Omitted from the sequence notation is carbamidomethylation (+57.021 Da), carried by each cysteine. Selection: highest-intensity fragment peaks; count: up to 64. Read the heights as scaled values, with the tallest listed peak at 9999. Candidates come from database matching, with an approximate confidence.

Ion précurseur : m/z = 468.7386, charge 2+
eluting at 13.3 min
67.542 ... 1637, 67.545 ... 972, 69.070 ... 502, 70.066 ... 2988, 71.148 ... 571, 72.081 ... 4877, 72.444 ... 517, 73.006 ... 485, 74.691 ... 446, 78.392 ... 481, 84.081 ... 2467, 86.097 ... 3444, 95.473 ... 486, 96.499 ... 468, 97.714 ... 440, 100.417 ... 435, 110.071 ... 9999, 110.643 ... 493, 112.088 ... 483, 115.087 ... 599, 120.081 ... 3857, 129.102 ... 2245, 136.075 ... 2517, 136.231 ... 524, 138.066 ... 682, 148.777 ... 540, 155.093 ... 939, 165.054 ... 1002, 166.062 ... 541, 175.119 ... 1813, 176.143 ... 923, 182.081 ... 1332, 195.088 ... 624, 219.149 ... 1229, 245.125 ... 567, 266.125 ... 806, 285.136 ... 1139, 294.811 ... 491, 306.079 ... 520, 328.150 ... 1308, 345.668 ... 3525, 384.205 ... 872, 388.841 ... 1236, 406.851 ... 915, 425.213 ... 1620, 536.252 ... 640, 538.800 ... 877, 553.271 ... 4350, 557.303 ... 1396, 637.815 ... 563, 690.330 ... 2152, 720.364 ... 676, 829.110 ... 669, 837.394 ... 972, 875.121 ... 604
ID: VFHQYSR 0.98
Modifications: none
Chemical formula: C43H61N13O11
Mass error: +1.4 ppm
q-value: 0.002
Protein match: Protein S100-A9 (S100a9, P50116)
Residues: 19-25
Measured neutral mass: 935.463 Da
Residues whose order the peaks leave open: Y5-S6
Labelled peaks: 110.071 -> imm H | 72.081 -> imm V | 553.271 -> y4 | 120.081 -> imm F | 345.668 -> y5++ | 136.075 -> imm Y | 690.330 -> y5 | 175.119 -> y1 | 425.213 -> y3 | 219.149 -> a2 | 285.136 -> internal FH | 837.394 -> y6 | 384.205 -> b3 | 266.125 -> internal HQ | 245.125 -> y2-NH3 | 112.088 -> imm R-NH3

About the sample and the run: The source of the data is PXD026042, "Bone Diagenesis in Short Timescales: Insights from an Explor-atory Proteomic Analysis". The analysed material came from Rattus rattus. Recorded for this sample: material: limb bone; extract: acid-insoluble guanidine hydrochloride extract. enzyme=trypsin. Instrument | Q Exactive HF.